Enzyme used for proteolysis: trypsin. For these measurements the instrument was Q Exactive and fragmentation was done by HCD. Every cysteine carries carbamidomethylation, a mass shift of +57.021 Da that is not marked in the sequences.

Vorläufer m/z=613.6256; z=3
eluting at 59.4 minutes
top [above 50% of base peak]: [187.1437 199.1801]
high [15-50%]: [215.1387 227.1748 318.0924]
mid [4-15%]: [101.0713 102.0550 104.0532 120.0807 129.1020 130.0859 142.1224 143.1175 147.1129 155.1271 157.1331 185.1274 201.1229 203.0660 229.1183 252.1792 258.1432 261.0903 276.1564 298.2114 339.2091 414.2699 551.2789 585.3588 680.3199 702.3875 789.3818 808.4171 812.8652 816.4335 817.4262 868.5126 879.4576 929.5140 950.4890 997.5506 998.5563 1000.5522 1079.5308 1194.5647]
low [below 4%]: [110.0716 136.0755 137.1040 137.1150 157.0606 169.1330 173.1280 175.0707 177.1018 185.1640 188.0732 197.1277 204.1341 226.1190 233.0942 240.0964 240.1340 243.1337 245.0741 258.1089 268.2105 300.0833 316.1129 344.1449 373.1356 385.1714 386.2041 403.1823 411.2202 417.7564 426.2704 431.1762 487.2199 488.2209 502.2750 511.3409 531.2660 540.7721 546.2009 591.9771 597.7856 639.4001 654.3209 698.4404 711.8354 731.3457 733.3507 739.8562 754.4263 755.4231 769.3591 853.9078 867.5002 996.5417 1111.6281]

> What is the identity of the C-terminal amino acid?
Lysine [K].

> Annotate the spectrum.
147.1129 y1 +K; 276.1564 y2 +E; 551.2789 y4 +FQ; 680.3199 y5 +E; 808.4171 y6 +K; 879.4576 y7 +A; 950.4890 y8 +A; 1079.5308 y9 +E; 1194.5647 y10 +D; 597.7856 y10++; 654.3209 y11++ +L; 711.8354 y12++ +D; 769.3591 y13++ +D; 812.8652 y14++ +S; 215.1387 b2 +TL; 129.1020 y1-H2O; 130.0859 y1-NH3; 258.1432 y2-H2O; 386.2041 y3-H2O; 531.2660 y9-H2O++; 197.1277 b2-H2O; 187.1437 a2; 300.0833 int(SDD-H2O); 316.1129 int(DEA); 318.0924 int(SDD); 344.1449 int(DDL); 431.1762 int(LSDD); 101.0713 imm(Q); 102.0550 imm(E); 120.0807 imm(F)

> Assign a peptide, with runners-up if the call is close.
TLSDDLDEAAKEFQEK, probability 99%

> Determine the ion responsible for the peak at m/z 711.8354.
m/z 711.8354 is labelled y12++, which refers to the last 12 residues (DLDEAAKEFQEK), charge 2+.

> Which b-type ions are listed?
b2.